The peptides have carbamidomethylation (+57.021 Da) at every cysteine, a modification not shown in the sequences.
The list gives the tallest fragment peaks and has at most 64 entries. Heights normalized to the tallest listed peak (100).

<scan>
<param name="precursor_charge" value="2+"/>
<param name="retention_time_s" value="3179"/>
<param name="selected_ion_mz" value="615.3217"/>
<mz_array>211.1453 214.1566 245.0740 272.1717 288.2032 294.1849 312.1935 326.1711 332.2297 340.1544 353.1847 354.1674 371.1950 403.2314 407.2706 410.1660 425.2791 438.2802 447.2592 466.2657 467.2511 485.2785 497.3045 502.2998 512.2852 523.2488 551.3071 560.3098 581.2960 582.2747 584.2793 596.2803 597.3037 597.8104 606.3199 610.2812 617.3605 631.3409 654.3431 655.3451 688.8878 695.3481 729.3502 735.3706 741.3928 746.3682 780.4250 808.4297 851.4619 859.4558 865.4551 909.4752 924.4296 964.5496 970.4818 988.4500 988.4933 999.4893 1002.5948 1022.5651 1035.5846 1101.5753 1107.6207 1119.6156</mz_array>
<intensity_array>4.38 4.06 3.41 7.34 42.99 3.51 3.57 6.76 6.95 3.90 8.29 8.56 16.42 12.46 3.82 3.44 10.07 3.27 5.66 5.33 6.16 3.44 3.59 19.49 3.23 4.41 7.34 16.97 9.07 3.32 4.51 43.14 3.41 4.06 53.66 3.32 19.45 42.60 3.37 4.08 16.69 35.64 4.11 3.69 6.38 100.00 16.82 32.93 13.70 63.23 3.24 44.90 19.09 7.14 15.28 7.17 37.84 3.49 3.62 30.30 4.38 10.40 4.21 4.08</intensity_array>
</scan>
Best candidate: QLEIDEVDIR [low]; or QIEIDEVDIR [low]
Peak assignments (first sequence):
746.37,y6
859.46,y7
606.32,prec-H2O^2+
288.20,y2
631.34,y5
988.49,y8
502.30,y4
924.43,b8-H2O
371.20,b3
970.48,y8-H2O
403.23,y3
1101.58,y9
581.30,b5-H2O
354.17,b3-NH3
353.18,b3-H2O
467.25,b4-NH3
466.27,b4-H2O
729.35,y6-NH3
214.16,a2
485.28,y4-NH3
582.27,b5-NH3

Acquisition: Origin (species): Adineta vaga. Recorded for this sample: material: whole animal soluble protein extract. Protein digestion was performed with trypsin. Instrument of acquisition: timsTOF Pro.